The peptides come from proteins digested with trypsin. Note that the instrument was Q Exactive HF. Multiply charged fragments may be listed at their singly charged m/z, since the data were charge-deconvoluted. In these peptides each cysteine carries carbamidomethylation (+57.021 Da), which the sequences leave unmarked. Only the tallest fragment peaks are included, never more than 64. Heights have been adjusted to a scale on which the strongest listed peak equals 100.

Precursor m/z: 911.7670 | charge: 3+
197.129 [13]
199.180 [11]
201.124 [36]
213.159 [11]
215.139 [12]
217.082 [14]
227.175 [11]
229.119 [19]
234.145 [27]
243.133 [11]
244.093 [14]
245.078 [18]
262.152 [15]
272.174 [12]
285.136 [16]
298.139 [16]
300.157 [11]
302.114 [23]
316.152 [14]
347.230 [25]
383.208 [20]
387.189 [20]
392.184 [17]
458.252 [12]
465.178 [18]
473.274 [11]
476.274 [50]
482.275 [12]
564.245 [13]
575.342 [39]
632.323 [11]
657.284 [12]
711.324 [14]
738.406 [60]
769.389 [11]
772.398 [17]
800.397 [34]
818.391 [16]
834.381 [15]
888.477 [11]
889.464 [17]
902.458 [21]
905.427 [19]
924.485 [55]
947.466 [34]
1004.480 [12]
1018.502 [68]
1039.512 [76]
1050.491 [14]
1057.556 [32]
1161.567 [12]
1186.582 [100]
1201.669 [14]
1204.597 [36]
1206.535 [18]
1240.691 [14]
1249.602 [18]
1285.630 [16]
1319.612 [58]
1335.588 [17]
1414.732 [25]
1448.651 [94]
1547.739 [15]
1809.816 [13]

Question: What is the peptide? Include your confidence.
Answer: LSDALYHFAWDEVFDWYVELSK
How sure: 99%

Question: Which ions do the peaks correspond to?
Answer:
- 201.124: b2
- 215.139: internal EL-CO
- 217.082: internal DE-CO
- 229.119: internal EV
- 234.145: y2
- 243.133: internal EL
- 245.078: internal DE
- 285.136: internal HF
- 298.139: b3-H2O
- 300.157: internal DAL
- 302.114: internal WD
- 316.152: b3
- 347.230: y3
- 387.189: b4
- 392.184: internal YVE
- 465.178: internal DWY
- 476.274: y4
- 564.245: internal DWYV
- 575.342: y5
- 738.406: y6
- 772.398: a7
- 800.397: b7
- 924.485: y7
- 947.466: b8
- 1018.502: b9
- 1039.512: y8
- 1186.582: y9
- 1319.612: b11
- 1448.651: b12
- 1809.816: b15

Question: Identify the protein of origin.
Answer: Valine--tRNA ligase (valS, A0ABY3Z8G7), residues 646 to 667.

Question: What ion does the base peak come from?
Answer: What appears at m/z 1186.582 is y9, namely the last 9 residues (FDWYVELSK), charge 1+.

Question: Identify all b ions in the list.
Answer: b2, b3, b4, b7, b8, b9, b11, b12 and b15.

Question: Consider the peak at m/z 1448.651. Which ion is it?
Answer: m/z 1448.651 corresponds to b12, i.e. the first 12 residues (LSDALYHFAWDE), charge 1+.